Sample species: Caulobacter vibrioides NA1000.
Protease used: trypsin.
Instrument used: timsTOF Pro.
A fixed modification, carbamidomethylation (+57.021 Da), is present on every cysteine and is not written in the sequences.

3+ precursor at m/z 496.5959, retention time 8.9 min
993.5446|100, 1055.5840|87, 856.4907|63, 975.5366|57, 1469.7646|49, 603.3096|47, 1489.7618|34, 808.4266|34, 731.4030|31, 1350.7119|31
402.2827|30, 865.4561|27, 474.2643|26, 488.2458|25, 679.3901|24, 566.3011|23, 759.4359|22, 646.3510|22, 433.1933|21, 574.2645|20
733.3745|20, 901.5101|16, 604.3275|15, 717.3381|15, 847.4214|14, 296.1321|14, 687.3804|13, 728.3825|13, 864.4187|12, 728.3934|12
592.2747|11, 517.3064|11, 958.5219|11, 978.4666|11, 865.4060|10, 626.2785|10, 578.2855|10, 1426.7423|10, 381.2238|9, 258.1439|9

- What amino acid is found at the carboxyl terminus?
  Residue: arginine (R).

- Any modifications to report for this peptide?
  No reportable modification.

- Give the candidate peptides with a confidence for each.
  {"HTGHPGGIKETTPR": "99%"}

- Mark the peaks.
  y4	474.26
y5	603.31
y6	731.40
y8	901.51
y9	958.52
y10	1055.58
y13	1350.71
b3	296.13
b4	433.19
b7-H2O	626.28
Likely interfering peptide: GQELNAHPK/2 at m/z 497.26, with y3 381.22, y5 566.30, y6 679.39, y7 808.43